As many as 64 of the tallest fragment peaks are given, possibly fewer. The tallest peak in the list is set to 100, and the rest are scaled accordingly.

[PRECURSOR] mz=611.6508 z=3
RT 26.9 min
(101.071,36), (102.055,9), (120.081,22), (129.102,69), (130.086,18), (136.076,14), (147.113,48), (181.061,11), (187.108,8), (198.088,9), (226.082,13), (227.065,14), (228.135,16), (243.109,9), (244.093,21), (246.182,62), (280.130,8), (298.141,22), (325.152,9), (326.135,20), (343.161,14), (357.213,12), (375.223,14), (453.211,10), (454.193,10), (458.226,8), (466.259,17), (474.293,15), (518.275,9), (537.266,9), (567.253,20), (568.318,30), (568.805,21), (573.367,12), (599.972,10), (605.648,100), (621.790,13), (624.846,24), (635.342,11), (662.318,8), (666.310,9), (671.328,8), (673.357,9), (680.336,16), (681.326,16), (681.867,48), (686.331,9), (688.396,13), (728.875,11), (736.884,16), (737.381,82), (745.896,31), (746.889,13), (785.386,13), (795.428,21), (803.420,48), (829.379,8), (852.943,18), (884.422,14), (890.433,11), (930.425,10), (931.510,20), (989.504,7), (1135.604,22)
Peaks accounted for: 147.113 = y1+ +K, 246.182 = y2+ +V, 375.223 = y3+ +E, 474.293 = y4+ +V, 573.367 = y5+ +V, 803.420 = y7+ +DD, 931.510 = y8+ +K, 466.259 = y8++, 1135.604 = y10+ +GF, 624.846 = y11++ +L, 681.867 = y12++ +N, 745.896 = y13++ +Q, 795.428 = y14++ +V, 852.943 = y15++ +D, 244.093 = b2+ +QD, 343.161 = b3+ +V, 680.336 = b12++, 129.102 = y1-H2O+, 130.086 = y1-NH3+, 357.213 = y3-H2O+, 673.357 = y12-NH3++, 737.381 = y13-NH3++, 226.082 = b2-H2O+, 227.065 = b2-NH3+, 325.152 = b3-H2O+, 326.135 = b3-NH3+, 453.211 = b4-H2O+, 454.193 = b4-NH3+, 567.253 = b5-H2O+, 681.326 = b6-NH3+, 884.422 = b8-H2O+, 621.790 = b11-H2O++, 671.328 = b12-H2O++, 785.386 = b14-H2O++, 101.071 = a1+, 605.648 = p-H2O+++, 228.135 = internal-VQ, 243.109 = internal-QN, 458.226 = internal-KDDV, 102.055 = immonium E, 120.081 = immonium F
Top candidate: QDVQNLGFKDDVVEVK
Probability: 0.99
Other candidates: none
Calculated monoisotopic mass: 1831.9316 Da
Precursor mass error: -0.6 ppm
Bond coverage: 13 of 15
Protein: Large ribosomal subunit protein bL9 (rplI, F0RHN5)
Position in protein: 7-22
Species: Cellulophaga lytica
Stretches of unproven order: G7-F8

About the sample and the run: Species in the dataset: Cellulophaga lytica and Pseudosulfitobacter pseudonitzschiae. The sample: material: cells from agar colonies; medium: RMAR agar (1.2% agar). Proteolysis: trypsin. MS instrument: Orbitrap Exploris 480 | fragmentation: HCD.